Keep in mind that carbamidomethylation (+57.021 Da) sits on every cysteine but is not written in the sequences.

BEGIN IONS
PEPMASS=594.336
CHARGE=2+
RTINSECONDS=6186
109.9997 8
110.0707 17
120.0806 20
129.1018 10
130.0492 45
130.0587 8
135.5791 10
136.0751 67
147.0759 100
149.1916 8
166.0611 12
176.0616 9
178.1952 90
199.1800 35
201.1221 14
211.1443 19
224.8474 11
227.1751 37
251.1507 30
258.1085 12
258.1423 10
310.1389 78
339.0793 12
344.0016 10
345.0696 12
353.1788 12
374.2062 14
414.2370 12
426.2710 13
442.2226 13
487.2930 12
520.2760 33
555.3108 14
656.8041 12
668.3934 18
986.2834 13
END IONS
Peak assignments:
mz,ion
147.0759,y1 +Q
310.1389,y2 +Y
520.2760,y4 +PL
227.1751,b2 +LL
668.3934,b6
130.0492,y1-NH3
199.1800,a2
211.1443,int(PL)
258.1085,int(QE)
374.2062,int(PLY)
426.2710,int(LIAQ)
136.0751,immonium Y
Hits:
- LLIAQEPLYQ (75%)
- something unlisted (25%)
Measured neutral mass: 1186.657 Da

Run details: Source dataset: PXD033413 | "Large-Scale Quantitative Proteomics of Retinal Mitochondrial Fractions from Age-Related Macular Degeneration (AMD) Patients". The origin of the sample is Homo sapiens. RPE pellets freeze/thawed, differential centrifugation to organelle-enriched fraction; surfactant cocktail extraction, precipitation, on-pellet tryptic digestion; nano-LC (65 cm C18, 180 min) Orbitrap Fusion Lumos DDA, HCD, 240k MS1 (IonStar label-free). Sample details: material: retinal pigment epithelium, organelle-enriched fraction; clinical group: no AMD (Minnesota Grading System stage 1). The digest was prepared with trypsin. Analysis was carried out on Orbitrap Fusion Lumos.